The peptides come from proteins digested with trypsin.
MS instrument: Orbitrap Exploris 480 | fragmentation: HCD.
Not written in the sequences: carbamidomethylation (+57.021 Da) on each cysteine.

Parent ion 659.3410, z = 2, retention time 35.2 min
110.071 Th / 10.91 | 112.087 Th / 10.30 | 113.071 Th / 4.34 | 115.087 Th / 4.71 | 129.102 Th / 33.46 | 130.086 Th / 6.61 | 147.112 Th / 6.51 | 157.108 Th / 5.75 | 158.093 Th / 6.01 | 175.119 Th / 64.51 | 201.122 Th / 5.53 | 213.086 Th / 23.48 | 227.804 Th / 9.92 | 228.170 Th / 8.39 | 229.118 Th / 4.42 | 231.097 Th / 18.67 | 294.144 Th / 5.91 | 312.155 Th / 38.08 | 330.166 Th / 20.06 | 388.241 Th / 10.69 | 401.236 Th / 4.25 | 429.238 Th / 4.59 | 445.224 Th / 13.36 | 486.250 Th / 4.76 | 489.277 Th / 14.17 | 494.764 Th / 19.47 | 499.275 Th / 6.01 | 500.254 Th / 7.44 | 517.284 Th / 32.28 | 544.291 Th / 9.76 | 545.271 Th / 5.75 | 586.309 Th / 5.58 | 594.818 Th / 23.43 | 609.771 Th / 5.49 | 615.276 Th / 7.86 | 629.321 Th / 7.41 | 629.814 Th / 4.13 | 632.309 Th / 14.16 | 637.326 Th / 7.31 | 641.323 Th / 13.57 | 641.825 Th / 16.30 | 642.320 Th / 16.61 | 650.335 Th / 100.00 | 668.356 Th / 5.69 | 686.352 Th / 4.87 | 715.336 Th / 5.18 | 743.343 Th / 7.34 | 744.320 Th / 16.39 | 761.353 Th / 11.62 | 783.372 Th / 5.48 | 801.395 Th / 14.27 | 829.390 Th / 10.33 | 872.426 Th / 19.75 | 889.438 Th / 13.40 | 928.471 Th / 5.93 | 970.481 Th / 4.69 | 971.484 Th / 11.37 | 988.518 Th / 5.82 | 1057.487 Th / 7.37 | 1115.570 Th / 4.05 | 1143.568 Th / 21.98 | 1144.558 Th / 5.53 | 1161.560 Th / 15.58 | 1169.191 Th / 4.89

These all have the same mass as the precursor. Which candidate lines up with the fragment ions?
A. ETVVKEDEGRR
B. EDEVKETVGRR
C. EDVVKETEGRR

Result: A, ETVVKEDEGRR. b and y ion matches: 16 for A, 4 for B and 6 for C.

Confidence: very strong, 99%
Assigned peaks: 650.335 [prec-H2O++], 175.119 [y(1)], 312.155 [b(3)-H2O], 517.284 [y(4)], 213.086 [b(2)-H2O], 594.818 [y(10)++], 1143.568 [b(10)], 330.166 [b(3)], 872.426 [y(7)-NH3], 494.764 [y(8)++], 231.097 [b(2)], 744.320 [y(6)-NH3], 801.395 [b(7)], 632.309 [y(5)], 889.438 [y(7)], 445.224 [y(7)++], 761.353 [y(6)], 971.484 [y(8)-NH3], 388.241 [y(3)], 112.087 [immonium R-NH3], 544.291 [y(9)++], 228.170 [internal VK], 615.276 [y(5)-NH3], 500.254 [y(4)-NH3], 743.343 [y(6)-H2O], 158.093 [y(1)-NH3], 499.275 [y(4)-H2O], 988.518 [y(8)], 157.108 [y(1)-H2O], 668.356 [b(6)-H2O], 586.309 [y(10)-NH3++], 201.122 [internal TV], 486.250 [y(8)-NH3++], 429.238 [b(4)], 401.236 [a(4)], 1115.570 [a(10)]